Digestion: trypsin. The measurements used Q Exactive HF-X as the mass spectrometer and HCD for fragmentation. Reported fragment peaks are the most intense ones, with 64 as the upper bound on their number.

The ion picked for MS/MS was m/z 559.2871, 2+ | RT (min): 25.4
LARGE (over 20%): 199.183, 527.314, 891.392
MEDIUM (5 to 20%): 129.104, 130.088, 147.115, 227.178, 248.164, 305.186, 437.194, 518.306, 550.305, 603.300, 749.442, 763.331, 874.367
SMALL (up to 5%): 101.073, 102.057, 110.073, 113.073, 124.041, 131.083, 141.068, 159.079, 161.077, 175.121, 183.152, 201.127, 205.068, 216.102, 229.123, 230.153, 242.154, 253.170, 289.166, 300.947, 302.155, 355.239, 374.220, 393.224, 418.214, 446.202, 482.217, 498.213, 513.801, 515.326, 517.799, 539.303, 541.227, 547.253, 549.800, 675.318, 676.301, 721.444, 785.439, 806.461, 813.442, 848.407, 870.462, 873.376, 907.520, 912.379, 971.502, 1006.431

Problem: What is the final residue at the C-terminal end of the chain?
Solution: Arginine, written R.

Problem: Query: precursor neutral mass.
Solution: First m/z − 1.00728, then × 2: 1116.560 Da.

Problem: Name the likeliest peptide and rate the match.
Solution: LIQSEEENR, probability 99%

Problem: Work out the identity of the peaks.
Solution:
175.121 y1
289.166 y2
418.214 y3
547.253 y4
676.301 y5
763.331 y6
891.392 y7
446.202 y7²⁺
227.178 b2
355.239 b3
873.376 y7-H2O
874.367 y7-NH3
437.194 y7-H2O²⁺
199.183 a2
101.073 imm Q
102.057 imm E

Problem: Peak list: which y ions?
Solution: y1, y2, y3, y4, y5, y6 and y7.

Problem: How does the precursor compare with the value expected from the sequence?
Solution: A theoretical m/z of 559.2778 puts the error at +16.6 ppm.

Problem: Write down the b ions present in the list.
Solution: b2 and b3.